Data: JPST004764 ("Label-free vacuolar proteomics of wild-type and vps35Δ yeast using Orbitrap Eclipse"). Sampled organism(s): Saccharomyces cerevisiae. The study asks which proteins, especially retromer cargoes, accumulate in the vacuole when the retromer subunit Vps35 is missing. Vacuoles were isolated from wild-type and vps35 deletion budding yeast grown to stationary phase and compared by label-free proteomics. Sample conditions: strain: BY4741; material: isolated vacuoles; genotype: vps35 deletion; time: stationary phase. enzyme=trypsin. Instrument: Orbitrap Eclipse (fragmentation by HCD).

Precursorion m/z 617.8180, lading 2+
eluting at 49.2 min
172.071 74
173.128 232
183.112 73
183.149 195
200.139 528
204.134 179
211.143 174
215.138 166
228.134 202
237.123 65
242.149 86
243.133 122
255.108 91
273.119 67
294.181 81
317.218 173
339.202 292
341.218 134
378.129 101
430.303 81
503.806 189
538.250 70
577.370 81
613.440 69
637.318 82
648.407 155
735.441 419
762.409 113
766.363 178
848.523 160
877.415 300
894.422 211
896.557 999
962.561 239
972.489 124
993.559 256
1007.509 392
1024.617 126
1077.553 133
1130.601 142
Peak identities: y2 294.181; y4 538.250; y5 637.318; y6 766.363; y7 894.422; y8 1007.509; b2 228.134; b3 341.218; a2 200.139
Peptide: NLLQEVDEFK (99%)
PTMs: none; Calculated monoisotopic mass: 1233.6241 Da; Cleavages seen: 6 of 9; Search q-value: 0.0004; From protein: MICOS complex subunit MIC60 (MIC60, P36112); Neutral mass: 1233.621 Da